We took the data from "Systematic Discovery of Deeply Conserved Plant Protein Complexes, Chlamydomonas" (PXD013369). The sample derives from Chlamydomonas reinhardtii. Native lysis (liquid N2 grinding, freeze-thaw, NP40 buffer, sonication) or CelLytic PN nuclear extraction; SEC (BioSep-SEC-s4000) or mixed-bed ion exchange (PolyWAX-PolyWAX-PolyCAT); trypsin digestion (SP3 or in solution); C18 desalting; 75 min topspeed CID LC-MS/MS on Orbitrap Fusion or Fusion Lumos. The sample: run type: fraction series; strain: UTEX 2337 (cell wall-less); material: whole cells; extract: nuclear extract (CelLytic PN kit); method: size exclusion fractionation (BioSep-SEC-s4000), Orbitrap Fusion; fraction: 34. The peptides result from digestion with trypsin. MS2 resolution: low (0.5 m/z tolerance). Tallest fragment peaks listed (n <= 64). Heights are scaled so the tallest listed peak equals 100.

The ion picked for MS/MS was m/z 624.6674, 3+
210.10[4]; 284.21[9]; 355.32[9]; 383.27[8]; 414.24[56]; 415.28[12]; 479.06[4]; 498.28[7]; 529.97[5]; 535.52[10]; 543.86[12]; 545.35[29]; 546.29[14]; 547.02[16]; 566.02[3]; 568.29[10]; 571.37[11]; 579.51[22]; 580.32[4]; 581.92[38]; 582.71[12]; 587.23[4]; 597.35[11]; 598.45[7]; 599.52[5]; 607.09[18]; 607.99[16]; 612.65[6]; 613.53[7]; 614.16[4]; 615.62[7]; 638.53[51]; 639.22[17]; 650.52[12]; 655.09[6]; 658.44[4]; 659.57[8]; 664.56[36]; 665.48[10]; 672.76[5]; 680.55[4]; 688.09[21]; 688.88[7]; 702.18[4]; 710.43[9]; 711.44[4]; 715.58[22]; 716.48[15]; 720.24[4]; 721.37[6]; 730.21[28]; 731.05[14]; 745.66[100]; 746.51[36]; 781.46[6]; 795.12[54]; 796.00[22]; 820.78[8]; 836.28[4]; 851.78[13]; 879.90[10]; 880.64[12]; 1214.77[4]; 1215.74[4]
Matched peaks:
414.24  y4
545.35  y5
658.44  y6
715.58  y7
581.92  y12++
638.53  y13++
688.09  y14++
745.66  y15++
795.12  y16++
851.78  y17++
879.90  y18++
284.21  b3
383.27  b4
498.28  b5
597.35  b6
710.43  b7
781.46  b8
543.86  b11++
1214.77  b13
664.56  b14++
730.21  b15++
355.32  a4
579.51  b12++ or b6-H2O
415.28  y4 M+1
711.44  b7 M+1
1215.74  b13 M+1
Possible peptides:
* LGLVDVLAPDAAGLMPAAR with a sodium ion in place of a proton (+21.982 Da) (unlocalised): 90%